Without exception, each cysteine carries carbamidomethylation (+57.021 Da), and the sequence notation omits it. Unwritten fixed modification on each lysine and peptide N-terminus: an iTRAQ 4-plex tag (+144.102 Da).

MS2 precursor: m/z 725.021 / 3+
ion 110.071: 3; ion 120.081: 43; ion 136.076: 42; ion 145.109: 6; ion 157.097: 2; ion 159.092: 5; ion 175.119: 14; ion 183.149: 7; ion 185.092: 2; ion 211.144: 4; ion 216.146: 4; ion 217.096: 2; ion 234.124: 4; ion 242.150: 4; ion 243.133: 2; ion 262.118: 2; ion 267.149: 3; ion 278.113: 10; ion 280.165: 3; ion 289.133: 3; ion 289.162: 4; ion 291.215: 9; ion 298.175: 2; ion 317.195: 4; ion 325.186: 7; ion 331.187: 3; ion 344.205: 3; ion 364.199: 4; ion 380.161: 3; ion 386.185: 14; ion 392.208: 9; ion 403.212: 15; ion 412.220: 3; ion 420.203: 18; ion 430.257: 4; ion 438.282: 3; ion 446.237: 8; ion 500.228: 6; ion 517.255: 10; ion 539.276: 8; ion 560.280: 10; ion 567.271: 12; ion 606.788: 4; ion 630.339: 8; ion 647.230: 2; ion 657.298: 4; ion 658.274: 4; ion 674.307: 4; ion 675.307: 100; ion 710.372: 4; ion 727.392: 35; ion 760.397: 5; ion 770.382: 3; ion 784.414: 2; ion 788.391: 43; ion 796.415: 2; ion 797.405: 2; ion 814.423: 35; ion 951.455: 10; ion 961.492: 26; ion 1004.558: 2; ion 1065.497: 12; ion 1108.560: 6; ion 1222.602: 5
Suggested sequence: ATENDIYNFFSPLNPMR, probability 0.99
Chemical formula: C95[13C]3H145N24[15N]O29S | Explained intensity: 83% | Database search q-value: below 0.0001 | Protein: Heterogeneous nuclear ribonucleoprotein H2 (Hnrnph2, P70333) | Position in protein: 300-316 | Organism: Mus musculus | Stretches of unproven order: P15-M16
Annotation:
ion	m/z
immonium F	120.081
immonium Y	136.076
whole tag	145.109
internal SP-28	157.097
y_1	175.119
internal PL-28	183.149
internal SP	185.092
internal PL	211.144
b_1	216.146
internal NF-28	234.124
internal NF	262.118
internal YN	278.113
internal SPL-18	280.165
y_2-17	289.133
internal SPL	298.175
b_2	317.195
internal PLN	325.186
y_6^2	364.199
y_3-17	386.185
y_3	403.212
internal SPLN	412.220
b_3	446.237
y_4-17	500.228
y_4	517.255
b_4	560.280
y_5	630.339
b_5-18	657.298
b_5-17	658.274
b_5	675.307
y_6-17	710.372
y_6	727.392
a_6	760.397
b_6-18	770.382
b_6	788.391
y_7-18	796.415
y_7-17	797.405
y_7	814.423
b_7	951.455
y_8	961.492
b_8	1065.497
y_9	1108.560
y_10	1222.602

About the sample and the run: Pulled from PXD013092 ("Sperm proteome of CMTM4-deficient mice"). Organism(s): Mus musculus. Sample conditions: material: sperm; itraq mix: Cmtm4 knockout and wild type. The digest was prepared with trypsin. Tandem mass spectra were obtained on Q Exactive.